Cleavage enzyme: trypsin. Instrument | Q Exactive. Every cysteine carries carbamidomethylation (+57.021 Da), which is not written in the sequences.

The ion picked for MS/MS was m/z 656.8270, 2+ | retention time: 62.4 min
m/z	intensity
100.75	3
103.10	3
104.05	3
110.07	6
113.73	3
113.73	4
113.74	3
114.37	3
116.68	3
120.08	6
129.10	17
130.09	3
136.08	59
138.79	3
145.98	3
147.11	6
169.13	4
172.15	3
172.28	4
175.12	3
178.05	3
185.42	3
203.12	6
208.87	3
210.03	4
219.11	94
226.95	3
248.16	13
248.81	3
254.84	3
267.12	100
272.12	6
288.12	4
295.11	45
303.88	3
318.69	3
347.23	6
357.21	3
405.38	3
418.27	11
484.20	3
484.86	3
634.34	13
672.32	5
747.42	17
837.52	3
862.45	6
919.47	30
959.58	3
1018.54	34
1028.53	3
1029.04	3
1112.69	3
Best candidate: YMVGDISEAVTK
Probability: 99%
Precursor mass error: +1.1 ppm | Explained intensity: 63% | Observed mass: 1311.639 Da | Stretches of unproven order: Y1-M2, S7-E8
Assignments:
m/z 104.05: Imm-M
m/z 129.10: y1-H2O
m/z 130.09: y1-NH3
m/z 136.08: Imm-Y
m/z 147.11: y1
m/z 248.16: y2
m/z 267.12: a2
m/z 272.12: int VGD
m/z 288.12: int SEA
m/z 295.11: b2
m/z 347.23: y3
m/z 418.27: y4
m/z 634.34: y6
m/z 747.42: y7
m/z 862.45: y8
m/z 919.47: y9
m/z 1018.54: y10